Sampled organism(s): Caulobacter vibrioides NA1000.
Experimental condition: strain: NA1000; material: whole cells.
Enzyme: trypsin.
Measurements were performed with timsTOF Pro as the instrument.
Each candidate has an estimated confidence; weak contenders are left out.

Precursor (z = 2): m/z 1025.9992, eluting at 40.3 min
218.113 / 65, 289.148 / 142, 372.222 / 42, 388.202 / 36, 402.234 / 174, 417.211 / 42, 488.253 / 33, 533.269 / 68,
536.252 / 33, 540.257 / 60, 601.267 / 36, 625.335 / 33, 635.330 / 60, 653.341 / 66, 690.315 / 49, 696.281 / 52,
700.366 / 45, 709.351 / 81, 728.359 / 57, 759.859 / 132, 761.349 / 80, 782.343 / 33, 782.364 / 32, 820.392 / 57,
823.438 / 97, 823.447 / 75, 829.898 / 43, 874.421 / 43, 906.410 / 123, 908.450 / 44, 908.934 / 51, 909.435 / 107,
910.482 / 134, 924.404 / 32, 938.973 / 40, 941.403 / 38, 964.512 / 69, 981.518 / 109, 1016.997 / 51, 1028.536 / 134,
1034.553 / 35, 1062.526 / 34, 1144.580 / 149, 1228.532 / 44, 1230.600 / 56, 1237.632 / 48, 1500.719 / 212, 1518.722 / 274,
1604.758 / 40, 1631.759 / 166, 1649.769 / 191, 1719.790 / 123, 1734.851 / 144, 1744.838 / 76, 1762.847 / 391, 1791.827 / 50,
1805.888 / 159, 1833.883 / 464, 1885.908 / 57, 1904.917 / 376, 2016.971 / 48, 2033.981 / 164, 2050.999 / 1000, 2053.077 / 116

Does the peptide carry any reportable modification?
None.

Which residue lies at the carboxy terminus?
Q (glutamine).

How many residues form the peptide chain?
20 amino acid residues.

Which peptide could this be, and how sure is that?
ALMHSLGLSAYSGETMLAAQ - 99%

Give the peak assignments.
218.113 y2, 289.148 y3, 402.234 y4, 533.269 y5, 540.257 b5, 635.330 b6-H2O, 653.341 b6, 709.351 b14^2+, 759.859 b15^2+, 820.392 y8, 823.447 b8, 908.450 b18-H2O^2+, 910.482 b9, 981.518 b10, 1016.997 precursor-H2O^2+, 1144.580 b11, 1228.532 y12, 1500.719 b15-H2O, 1518.722 b15, 1631.759 b16-H2O, 1649.769 b16, 1734.851 a17, 1744.838 b17-H2O, 1762.847 b17, 1805.888 a18, 1833.883 b18, 1904.917 b19, 2050.999 precursor

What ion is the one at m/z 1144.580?
The peak at m/z 1144.580 belongs to b11, i.e. the first 11 residues (ALMHSLGLSAY), charge 1+.

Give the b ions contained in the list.
b5, b6, b8, b9, b10, b11, b14, b15, b16, b17, b18 and b19.